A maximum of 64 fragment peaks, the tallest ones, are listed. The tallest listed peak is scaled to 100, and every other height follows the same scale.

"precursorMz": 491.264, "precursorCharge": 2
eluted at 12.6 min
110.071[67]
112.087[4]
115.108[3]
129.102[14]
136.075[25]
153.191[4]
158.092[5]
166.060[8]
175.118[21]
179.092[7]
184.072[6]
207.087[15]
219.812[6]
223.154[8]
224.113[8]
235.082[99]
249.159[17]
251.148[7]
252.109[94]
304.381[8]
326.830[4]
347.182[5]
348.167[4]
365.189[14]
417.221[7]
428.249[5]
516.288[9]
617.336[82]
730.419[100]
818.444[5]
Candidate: NHLTVNQR
Confidence in the match: secure, 99%
Other contenders: none close
Calculated monoisotopic mass: 980.5152 Da; Backbone bonds with an ion: 5 of 7; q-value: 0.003; Precursor neutral mass: 980.513 Da; Residues the ladder does not order: N1-H2, N6-Q7
Fragment ions:
175.118,y1
417.221,y3
516.288,y4
617.336,y5
730.419,y6
252.109,b2
365.189,b3
158.092,y1-17
235.082,b2-17
347.182,b3-18
348.167,b3-17
224.113,a2
223.154,internal HL-28
251.148,internal HL
428.249,internal LTVN
110.071,immonium H
112.087,immonium R-17

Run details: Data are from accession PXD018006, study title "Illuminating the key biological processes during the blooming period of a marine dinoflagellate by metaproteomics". The biological source of the sample is Prorocentrum donghaiense. The sample: material: cells (field phytoplankton); setting: coastal sea, dinoflagellate bloom area; extract: tryptic peptides, high-pH reversed-phase fraction. The protease used was trypsin. How were the spectra acquired? On Q Exactive HF, using HCD.